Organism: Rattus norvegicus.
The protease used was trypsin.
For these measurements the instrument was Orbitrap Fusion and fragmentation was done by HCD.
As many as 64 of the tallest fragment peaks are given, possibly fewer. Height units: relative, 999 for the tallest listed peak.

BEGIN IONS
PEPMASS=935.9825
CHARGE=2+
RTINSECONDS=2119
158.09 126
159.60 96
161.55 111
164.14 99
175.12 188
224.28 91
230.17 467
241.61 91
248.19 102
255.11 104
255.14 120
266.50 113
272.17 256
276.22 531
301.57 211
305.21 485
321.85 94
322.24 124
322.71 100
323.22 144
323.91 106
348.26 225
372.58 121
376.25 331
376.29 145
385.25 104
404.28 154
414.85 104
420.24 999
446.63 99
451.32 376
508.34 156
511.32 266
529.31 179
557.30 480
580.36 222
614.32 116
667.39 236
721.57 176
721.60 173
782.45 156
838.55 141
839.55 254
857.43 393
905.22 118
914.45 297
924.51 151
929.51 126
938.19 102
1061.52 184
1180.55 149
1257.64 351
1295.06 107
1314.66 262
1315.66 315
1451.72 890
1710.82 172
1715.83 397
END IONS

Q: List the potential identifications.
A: [+304.2071]-DHGPVFGPC[+57.0215]SQLPR (confidence 99%)

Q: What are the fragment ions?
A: 158.09 [y1-NH3+] | 175.12 [y1+] | 255.14 [y2-NH3+] | 272.17 [y2+] | 305.21 [whole tag] | 385.25 [y3+] | 420.24 [b1+] | 529.31 [a2+] | 557.30 [b2+] | 614.32 [b3+] | 857.43 [y7+] | 914.45 [y8+] | 1061.52 [y9+] | 1257.64 [y11+] | 1314.66 [y12+] | 1315.66 [y12+ isotope] | 1451.72 [y13+]

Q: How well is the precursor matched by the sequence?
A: Using the theoretical m/z of 935.9813, one obtains an error of +1.3 ppm.

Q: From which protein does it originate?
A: Retinaldehyde-binding protein 1 (Rlbp1, A6JC48), residues 29 to 42.